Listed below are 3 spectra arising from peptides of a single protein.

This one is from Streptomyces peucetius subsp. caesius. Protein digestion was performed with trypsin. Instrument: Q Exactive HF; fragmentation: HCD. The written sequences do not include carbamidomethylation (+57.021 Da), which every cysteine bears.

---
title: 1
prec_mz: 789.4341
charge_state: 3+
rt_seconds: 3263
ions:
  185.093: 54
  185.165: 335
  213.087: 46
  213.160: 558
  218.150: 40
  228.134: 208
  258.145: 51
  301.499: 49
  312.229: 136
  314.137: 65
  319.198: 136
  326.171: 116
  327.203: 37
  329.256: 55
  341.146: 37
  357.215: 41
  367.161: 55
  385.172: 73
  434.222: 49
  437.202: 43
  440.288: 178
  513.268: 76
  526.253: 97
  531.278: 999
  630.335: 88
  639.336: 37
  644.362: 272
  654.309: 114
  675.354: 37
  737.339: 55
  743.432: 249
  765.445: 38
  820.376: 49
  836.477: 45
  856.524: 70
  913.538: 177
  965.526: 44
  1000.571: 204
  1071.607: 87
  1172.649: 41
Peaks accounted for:
- 218.150: y2
- 319.198: y3
- 434.222: y4
- 531.278: y5
- 644.362: y6
- 743.432: y7
- 856.524: y8
- 913.538: y9
- 1000.571: y10
- 1071.607: y11
- 1172.649: y12
- 213.160: b2
- 312.229: b3
- 440.288: b4
- 765.445: b7
- 965.526: b9
- 513.268: y5-H2O
- 185.165: a2
- 185.093: int(PD-CO)
- 213.087: int(PD)
- 228.134: int(VQ)
- 258.145: int(SGL)
- 314.137: int(PDT)
- 326.171: int(PLD)
- 327.203: int(VVQ)
- 357.215: int(SGLV)
- 385.172: int(PDTA)
- 526.253: int(PLDAE)
- 654.309: int(PLDAEQ)
Candidates, best first:
1. IVVQPLDAEQTTASGLVIPDTAK: 0.99

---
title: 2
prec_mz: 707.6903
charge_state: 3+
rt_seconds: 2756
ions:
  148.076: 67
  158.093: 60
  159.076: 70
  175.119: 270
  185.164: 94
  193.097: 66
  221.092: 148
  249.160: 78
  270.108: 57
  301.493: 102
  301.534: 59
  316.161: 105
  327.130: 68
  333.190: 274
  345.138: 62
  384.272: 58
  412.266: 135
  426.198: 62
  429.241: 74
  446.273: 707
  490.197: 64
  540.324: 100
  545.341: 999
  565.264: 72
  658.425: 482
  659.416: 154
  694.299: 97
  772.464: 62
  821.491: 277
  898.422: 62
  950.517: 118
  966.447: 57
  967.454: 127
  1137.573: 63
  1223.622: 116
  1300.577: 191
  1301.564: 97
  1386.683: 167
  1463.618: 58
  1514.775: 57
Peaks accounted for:
- 175.119: y1
- 333.190: y3
- 446.273: y4
- 545.341: y5
- 658.425: y6
- 821.491: y7
- 950.517: y8
- 1223.622: y11
- 1386.683: y12
- 1514.775: y13
- 221.092: b2
- 898.422: b8
- 1300.577: b12
- 1463.618: b13
- 158.093: y1-NH3
- 316.161: y3-NH3
- 429.241: y4-NH3
- 490.197: b5-H2O
- 967.454: b9-H2O
- 193.097: a2
- 159.076: int(GT)
- 345.138: int(GGTE)
Candidates, best first:
1. YGGTEVKYSGEEYLVLSAR: 0.99

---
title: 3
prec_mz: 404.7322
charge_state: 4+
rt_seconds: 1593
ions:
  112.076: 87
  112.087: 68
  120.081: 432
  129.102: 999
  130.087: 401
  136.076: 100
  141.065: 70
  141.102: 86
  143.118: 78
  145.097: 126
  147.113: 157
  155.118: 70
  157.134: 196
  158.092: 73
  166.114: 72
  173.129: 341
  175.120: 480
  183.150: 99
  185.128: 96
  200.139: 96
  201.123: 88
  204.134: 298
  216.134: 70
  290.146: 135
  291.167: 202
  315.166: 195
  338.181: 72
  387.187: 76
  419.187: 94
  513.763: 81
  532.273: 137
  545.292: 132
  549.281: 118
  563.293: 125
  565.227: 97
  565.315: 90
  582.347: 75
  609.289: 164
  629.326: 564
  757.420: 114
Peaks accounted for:
- 175.120: y1
- 290.146: y2
- 419.187: y3
- 532.273: y4
- 629.326: y5
- 315.166: y5++
- 757.420: y6
- 158.092: y1-NH3
- 112.087: R-NH3 immonium
Candidates, best first:
1. TTASSKVAIKPLEDR: 0.99

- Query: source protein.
  Co-chaperonin GroES (groES, A0ABY6IA13).

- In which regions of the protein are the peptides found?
  TTASSKVAIKPLEDR (2-16), IVVQPLDAEQTTASGLVIPDTAK (17-39), YGGTEVKYSGEEYLVLSAR (76-94).

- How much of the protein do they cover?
  56% (57 of 102 residues).